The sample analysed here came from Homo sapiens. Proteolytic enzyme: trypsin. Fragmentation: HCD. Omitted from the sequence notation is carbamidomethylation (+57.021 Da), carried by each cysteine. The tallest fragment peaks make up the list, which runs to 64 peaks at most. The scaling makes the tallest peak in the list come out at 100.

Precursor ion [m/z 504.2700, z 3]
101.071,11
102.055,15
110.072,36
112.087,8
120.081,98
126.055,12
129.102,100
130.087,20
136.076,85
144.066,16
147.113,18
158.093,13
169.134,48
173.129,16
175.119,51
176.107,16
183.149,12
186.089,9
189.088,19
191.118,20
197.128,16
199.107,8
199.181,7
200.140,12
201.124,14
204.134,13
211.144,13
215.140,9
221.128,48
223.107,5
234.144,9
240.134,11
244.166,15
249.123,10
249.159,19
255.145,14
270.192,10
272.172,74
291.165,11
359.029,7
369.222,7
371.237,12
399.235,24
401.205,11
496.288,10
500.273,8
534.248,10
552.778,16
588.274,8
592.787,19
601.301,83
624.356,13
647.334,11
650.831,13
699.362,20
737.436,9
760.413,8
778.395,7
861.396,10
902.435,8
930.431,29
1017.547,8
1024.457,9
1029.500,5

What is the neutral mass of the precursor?
1509.788 Da, calculated as (m/z − 1.00728) × 3.

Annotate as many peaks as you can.
y1 +R	175.119
y2 +P	272.172
y9 2+	552.778
y10 2+ +P	601.301
y10 3+	401.205
y11 2+ +V	650.831
y12 2+ +P	699.362
b2 +IP	211.144
y1-NH3	158.093
y2-NH3	255.145
y10-NH3 2+	592.787
a2	183.149
E immonium	102.055
R-NH3 immonium	112.087
F immonium	120.081

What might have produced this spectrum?
IPVPPRDFTSEPR
How sure: confident, 99%